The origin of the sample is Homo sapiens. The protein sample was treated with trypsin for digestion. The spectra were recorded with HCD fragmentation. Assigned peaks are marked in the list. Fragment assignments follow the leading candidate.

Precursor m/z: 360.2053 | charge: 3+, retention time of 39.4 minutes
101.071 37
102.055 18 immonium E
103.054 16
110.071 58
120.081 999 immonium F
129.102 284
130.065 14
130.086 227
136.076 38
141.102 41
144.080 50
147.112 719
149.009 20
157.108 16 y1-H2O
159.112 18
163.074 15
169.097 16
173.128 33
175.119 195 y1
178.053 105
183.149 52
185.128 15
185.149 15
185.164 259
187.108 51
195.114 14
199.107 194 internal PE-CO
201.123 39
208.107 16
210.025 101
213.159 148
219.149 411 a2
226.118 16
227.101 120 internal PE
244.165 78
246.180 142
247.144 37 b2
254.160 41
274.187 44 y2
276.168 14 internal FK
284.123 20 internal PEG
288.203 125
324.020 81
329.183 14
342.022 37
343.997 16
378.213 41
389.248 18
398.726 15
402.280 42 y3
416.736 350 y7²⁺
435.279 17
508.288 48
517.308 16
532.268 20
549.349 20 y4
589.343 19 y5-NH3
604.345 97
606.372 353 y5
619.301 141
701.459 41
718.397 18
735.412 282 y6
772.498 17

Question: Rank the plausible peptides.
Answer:
  FVPEGFKVR - 99%

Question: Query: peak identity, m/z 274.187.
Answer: The identity of the m/z 274.187 peak is y2: the last 2 residues (VR), charge 1+.

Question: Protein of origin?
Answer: [F-actin]-monooxygenase MICAL1 (MICAL1, Q8TDZ2), residues 222 to 230.

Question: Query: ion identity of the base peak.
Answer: The signal at m/z 120.081 is annotated immonium F: the immonium ion of phenylalanine.